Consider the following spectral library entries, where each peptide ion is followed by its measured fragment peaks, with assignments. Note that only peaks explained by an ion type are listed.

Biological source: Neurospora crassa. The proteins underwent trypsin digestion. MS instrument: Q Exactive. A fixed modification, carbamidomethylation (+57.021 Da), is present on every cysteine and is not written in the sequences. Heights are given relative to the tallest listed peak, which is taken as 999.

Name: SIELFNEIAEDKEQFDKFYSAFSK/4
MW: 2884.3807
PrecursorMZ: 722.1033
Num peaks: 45
102.056 45 imm(E)
120.081 361 imm(F)
129.103 125 y1-H2O
130.087 26 y1-NH3
136.076 21 imm(Y)
147.113 45 y1
173.129 999 a2
201.089 15 int. AE
201.124 214 b2
215.139 220 int. IE-CO
216.098 27 int. NE-CO
225.124 31 int. IE-H2O
226.083 32 int. NE-H2O
233.165 43 int. LF-CO
234.145 87 y2
243.134 109 int. IE
244.093 102 int. NE
244.131 37 int. DK
261.160 16 int. LF
262.119 96 int. FN
312.156 19 b3-H2O
330.166 60 b3
357.178 37 int. NEI
381.214 60 y3
391.161 72 int. FNE
452.252 30 y4
504.246 23 int. ELFN
539.284 62 y5
702.346 57 y6
812.905 35 y13 2+
849.414 60 y7
870.420 26 y14 2+
934.942 21 y15 2+
961.460 15 y16-H2O 2+
970.458 82 y16 2+
977.511 33 y8
1027.002 33 y17 2+
1091.513 23 y18 2+
1092.530 37 y9
1148.544 15 y19 2+
1149.043 26 y19 2+ isotope
1222.577 18 y10-NH3
1239.609 27 y10
1367.675 15 y11
1496.699 17 y12
P(correct): 99%

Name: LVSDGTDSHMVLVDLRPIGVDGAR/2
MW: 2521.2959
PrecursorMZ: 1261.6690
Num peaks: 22
112.087 59 imm(R-NH3)
158.093 106 y1-NH3
175.119 489 y1
286.151 132 y3-NH3
303.178 999 y3
574.289 55 y6
619.305 51 b12-H2O 2+
784.433 233 y8
874.477 57 y16 2+
894.386 47 b9-H2O
908.987 45 y17-H2O 2+
912.410 88 b9
918.002 595 y17 2+
1035.604 347 y10-H2O
1043.450 149 b10
1046.031 44 y20-NH3 2+
1053.619 363 y10
1054.556 379 y20 2+
1142.517 133 b11
1252.663 148 prec-H2O 2+
1253.149 132 prec-NH3 2+
1469.694 203 b14
P(correct): 90%

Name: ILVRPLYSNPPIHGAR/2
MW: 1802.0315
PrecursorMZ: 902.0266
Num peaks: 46
110.072 592 imm(H)
112.088 200 imm(R-NH3)
136.076 53 imm(Y)
157.109 149 y1-H2O
158.093 43 y1-NH3
175.119 493 y1
183.150 48 int. PL-CO
185.166 48 int. LV-CO
195.089 60 int. HG
199.180 506 a2
211.146 64 int. PL
213.161 63 int. LV
227.176 568 b2
266.126 45 int. HGA
303.179 166 y3
308.199 54 int. PPI
326.247 47 b3
423.210 151 y4-NH3
440.240 162 y4
454.351 139 a4
465.316 50 b4-NH3
482.345 622 b4
528.813 42 b9 2+
650.373 63 y6
730.394 219 y7-NH3
739.404 47 y13 2+
747.425 755 y7
750.940 121 b13 2+
751.441 133 b13 2+ isotope
779.452 108 b14 2+
779.954 128 b14 2+ isotope
814.965 46 b15 2+
844.446 63 y8-NH3
861.469 121 y8
893.017 215 prec-H2O 2+
893.510 417 prec-NH3 2+
948.498 158 y9
1028.627 187 a9
1056.619 573 b9
1111.560 207 y10
1224.657 44 y11
1321.699 999 y12
1335.819 399 a12
1363.815 225 b12
1460.770 67 y13-NH3
1628.917 66 b15
P(correct): 99%

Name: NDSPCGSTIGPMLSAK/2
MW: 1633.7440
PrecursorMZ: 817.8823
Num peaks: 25
129.103 502 y1-H2O
130.086 168 y1-NH3
133.043 164 imm(C(cam))
147.113 301 y1
155.081 56 int. GP
171.113 56 int. IG
202.082 75 a2
213.052 287 b2-NH3
218.061 62 int. CG
218.150 167 y2
230.077 757 b2
230.096 228 int. PC-CO
258.092 307 int. PC
299.099 124 b3-H2O
300.082 156 b3-NH3
305.183 463 y3
315.113 73 int. PCG
317.110 58 b3
402.144 126 int. SPCG
418.265 236 y4
646.362 339 y6
659.825 50 y13 2+
703.382 999 y7
917.502 160 y9
1061.567 475 y11
P(correct): 99%